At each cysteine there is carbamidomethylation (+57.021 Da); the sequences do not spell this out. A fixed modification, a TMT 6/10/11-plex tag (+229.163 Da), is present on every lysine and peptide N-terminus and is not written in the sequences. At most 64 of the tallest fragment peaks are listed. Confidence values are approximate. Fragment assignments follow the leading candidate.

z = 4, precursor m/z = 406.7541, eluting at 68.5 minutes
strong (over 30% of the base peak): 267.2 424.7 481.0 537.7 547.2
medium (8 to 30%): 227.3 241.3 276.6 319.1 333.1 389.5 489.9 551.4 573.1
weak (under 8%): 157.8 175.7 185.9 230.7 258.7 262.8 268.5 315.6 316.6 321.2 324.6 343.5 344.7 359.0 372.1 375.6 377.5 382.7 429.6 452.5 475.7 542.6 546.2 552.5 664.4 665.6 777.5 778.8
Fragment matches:
481.0: y6++
537.7: y7++
573.1: y8++
343.5: b1
551.4: b3
276.6: b3++
664.4: b4
333.1: b4++
389.5: b5++
547.2: b8++
267.2: y2++ or b3-H2O++
424.7: b6++ or y5++
552.5: b3 isotope
665.6: b4 isotope
Best match: LHALLAEDKR
Chance of being right: 99%
Modified residues: only the fixed ones | Calculated mass: 1622.9874 Da | Error: -0.0 ppm | Bond coverage: 6 of 9 | Order taken from the database: A6-D8, K9-R10

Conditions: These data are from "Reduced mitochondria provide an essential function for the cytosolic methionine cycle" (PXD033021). Source species: Paratrimastix pyriformis. Recorded for this sample: material: cells; tmt channels: differential centrifugation subcellular fractions (LOPIT). Proteins were proteolysed with trypsin. How were the spectra acquired? On Orbitrap Fusion, using CID. Fragment m/z values are accurate only to about 0.5.